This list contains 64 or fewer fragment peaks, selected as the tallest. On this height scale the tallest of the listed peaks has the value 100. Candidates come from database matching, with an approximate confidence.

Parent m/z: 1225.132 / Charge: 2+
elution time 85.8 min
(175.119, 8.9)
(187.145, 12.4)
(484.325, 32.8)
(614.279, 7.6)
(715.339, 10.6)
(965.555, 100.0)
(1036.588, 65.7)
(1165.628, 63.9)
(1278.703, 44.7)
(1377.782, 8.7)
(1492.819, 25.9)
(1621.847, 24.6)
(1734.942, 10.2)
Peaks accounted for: 175.119 y1 +R, 484.325 y4 +PLV, 965.555 y9, 1036.588 y10 +A, 1165.628 y11 +E, 1278.703 y12 +I, 1377.782 y13 +V, 1492.819 y14 +D, 1621.847 y15 +E, 1734.942 y16 +L, 187.145 a2
Interpretation: TIEGAGGELEDVIEAPQAGQPLVR, 90%
Modified residues: none
Elemental formula: C105H173N29O38
Monoisotopic mass: 2448.2496 Da
Intensity explained: 96%
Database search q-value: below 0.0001
Measured neutral mass: 2448.249 Da
Order not fixed by the main ion series: T1-E8, P16-Q20, P21-V23

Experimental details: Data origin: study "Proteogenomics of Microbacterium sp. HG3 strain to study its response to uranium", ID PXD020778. organism=Microbacterium sp. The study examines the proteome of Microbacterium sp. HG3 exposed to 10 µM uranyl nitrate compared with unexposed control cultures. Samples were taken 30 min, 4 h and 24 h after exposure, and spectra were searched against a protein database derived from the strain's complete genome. Proteolysis was carried out with trypsin. Instrument: Q Exactive HF.